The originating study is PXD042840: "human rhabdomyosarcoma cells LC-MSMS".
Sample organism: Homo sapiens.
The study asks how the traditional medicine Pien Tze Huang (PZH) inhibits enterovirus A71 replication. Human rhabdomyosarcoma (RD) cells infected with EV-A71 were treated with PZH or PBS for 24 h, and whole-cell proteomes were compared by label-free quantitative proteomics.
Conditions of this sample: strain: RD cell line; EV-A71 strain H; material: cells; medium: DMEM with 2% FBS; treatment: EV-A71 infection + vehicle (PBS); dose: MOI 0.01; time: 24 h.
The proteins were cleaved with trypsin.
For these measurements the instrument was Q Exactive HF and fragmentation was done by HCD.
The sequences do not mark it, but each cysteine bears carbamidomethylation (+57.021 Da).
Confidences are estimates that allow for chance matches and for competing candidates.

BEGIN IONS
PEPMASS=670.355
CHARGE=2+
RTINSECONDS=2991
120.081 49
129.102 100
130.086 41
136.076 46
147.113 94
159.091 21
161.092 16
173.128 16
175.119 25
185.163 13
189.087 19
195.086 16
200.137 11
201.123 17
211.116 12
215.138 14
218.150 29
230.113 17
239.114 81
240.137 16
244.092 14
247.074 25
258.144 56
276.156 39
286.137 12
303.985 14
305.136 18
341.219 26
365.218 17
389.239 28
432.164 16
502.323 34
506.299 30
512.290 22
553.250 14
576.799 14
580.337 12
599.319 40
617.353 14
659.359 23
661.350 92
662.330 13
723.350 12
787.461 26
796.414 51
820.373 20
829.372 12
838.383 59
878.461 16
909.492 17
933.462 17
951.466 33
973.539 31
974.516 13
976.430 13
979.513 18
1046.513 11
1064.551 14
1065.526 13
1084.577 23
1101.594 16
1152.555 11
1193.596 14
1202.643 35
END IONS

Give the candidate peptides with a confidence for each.
HTQWGIDILEK
Confidence: 0.99
Next best: nothing close

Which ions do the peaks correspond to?
y1	147.113
y2	276.156
y3	389.239
y4	502.323
y5	617.353
y7	787.461
y8	973.539
y9	1101.594
y10	1202.643
b2	239.114
b4	553.250
b6	723.350
b7	838.383
b8	951.466
b9	1064.551
b10	1193.596
y1-H2O	129.102
y1-NH3	130.086
y2-H2O	258.144
y9-NH3	1084.577
b7-H2O	820.373
b8-H2O	933.462
a2	211.116
precursor-H2O^2	661.350
TQ internal	230.113
GID internal	286.137
imm W	159.091
Probably co-isolated: TSDQIHFFFAK, charge 2, m/z 670.84; its peaks: b2 189.087, y2 218.150, y3 365.218, y4 512.290, y5 659.359, y6 796.414, y7 909.492